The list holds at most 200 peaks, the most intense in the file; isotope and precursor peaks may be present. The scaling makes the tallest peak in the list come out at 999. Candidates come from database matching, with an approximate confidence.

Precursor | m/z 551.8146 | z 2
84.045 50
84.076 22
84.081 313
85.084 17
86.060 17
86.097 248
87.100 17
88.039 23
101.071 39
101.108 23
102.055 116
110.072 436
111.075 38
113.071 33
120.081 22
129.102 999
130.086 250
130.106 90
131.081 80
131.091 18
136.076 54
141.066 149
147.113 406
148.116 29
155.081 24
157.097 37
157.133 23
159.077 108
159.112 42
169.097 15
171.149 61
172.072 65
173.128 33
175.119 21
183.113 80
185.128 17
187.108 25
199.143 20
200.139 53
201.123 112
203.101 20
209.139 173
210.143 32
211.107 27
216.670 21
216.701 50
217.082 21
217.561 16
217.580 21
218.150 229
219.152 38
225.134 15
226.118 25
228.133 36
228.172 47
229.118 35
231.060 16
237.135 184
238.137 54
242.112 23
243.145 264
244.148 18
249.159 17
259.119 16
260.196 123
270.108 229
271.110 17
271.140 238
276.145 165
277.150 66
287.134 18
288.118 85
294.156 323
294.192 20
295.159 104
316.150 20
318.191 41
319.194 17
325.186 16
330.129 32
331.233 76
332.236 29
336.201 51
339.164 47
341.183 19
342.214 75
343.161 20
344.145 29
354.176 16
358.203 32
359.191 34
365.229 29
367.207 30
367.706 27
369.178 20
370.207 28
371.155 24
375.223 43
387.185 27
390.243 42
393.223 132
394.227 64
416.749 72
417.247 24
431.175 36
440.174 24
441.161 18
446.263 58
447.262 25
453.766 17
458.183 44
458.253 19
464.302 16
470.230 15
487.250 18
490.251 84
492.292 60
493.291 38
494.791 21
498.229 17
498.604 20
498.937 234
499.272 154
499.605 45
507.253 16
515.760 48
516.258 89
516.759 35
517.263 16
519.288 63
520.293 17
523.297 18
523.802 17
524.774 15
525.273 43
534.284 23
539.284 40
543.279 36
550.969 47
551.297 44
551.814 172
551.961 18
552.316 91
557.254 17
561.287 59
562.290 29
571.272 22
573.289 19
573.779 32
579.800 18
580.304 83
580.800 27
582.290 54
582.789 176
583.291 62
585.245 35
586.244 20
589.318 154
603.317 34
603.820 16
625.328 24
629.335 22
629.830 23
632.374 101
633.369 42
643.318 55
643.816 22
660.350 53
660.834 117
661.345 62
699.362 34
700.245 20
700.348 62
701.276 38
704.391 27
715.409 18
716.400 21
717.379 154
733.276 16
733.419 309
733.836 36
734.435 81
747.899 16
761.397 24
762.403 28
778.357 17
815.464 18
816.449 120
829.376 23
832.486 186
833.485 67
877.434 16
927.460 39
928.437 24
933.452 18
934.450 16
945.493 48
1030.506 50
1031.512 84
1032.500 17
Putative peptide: GGGVVTIERSK
Confidence in the match: firm, 99%
Explained intensity: 36%; Bond coverage: 9 of 10; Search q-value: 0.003; Protein's organism: Mus musculus; Neutral mass: 1101.615 Da; Cleavage: one end was not made by the enzyme; Order taken from the database: R9-S10
Ions assigned:
y1-H2O: 129.102
y1: 147.113
immonium K-NH3: 84.081
y6: 733.419
a4: 243.145
y1-NH3: 130.086
immonium L/I: 86.097
b4: 271.140
y7: 832.486
precursor^2: 551.814
immonium E: 102.055
y5: 632.374
precursor^2+i: 552.316
y1-H2O+i: 130.106
a5: 342.214
y7^2: 416.749
y7+i: 833.485
b3: 172.072
y4: 519.288
immonium E-H2O: 84.045
y3: 390.243
y6-H2O^2: 358.203
y6^2: 367.207
y1+i: 148.116
b5: 370.207
y6^2+i: 367.706
y7^2+i: 417.247
immonium K: 101.108
y9^2: 494.791
y6-NH3: 716.400
y6-H2O: 715.409
y1-NH3+i: 131.091
y10^2: 523.297
y7-NH3: 815.464
a4+i: 244.148
immonium L/I+i: 87.100
immonium K-NH3+i: 85.084
y10^2+i: 523.802
y4+i: 520.293

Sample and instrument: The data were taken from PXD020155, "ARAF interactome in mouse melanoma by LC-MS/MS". In terms of species, the sample is from Mus musculus. Enzyme used for proteolysis: trypsin. MS2 spectra: HCD, acquired on Q Exactive HF-X.